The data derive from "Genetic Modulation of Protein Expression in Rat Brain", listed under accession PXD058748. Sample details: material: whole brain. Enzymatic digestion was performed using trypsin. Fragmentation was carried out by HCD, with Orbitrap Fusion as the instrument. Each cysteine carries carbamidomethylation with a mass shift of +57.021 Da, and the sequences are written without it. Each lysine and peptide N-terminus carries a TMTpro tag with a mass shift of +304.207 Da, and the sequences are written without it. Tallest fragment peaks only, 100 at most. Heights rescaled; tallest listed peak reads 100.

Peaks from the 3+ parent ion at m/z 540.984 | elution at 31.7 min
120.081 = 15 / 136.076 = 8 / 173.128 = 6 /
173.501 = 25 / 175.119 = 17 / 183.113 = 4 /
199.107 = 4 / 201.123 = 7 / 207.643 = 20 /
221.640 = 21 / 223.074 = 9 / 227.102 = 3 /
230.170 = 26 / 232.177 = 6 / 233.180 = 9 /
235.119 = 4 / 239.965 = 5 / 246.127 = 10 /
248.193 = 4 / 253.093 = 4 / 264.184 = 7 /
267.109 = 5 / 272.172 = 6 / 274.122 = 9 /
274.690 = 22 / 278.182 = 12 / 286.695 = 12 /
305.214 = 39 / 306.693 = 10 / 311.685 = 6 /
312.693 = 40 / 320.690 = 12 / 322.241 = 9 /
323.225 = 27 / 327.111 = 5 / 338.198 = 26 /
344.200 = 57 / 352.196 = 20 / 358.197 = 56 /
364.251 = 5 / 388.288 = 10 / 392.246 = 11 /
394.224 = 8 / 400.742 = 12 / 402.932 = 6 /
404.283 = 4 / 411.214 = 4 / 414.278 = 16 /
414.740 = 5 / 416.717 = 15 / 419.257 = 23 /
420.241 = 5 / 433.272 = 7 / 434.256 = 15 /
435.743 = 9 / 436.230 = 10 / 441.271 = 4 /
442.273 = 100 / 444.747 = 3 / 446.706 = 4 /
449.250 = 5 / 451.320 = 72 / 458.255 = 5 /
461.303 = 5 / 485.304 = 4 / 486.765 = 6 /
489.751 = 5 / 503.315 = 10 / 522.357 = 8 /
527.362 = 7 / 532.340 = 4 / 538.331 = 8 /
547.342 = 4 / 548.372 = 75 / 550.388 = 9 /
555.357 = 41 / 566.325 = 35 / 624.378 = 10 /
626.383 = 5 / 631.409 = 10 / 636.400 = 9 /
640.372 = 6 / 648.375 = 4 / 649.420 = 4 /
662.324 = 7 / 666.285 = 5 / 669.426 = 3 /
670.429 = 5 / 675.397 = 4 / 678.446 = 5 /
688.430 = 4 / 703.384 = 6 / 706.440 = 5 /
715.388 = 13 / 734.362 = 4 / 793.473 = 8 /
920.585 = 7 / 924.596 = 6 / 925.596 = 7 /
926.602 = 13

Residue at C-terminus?
Residue: lysine (K).

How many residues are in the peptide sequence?
Length: 9 residues.

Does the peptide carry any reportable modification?
No, there is none to report.

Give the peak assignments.
ion	m/z
b1	442.273
y2	548.372
y1	451.320
b3++	358.197
b2	555.357
intact tag	305.214
y2++	274.690
b1++	221.640
a1	414.278
b3	715.388
b2++	278.182
y3-H2O	631.409
y5	793.473
a2	527.362
b6++	486.765
b5-H2O++	449.250
y4	706.440
b5++	458.255
b4++	414.740
y3	649.420
y4-H2O	688.430

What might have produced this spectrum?
HLCISGTPK (confidence 99%)

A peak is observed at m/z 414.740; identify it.
The ion at m/z 414.740 is b4++, corresponding to the first 4 residues (HLCI), charge 2+.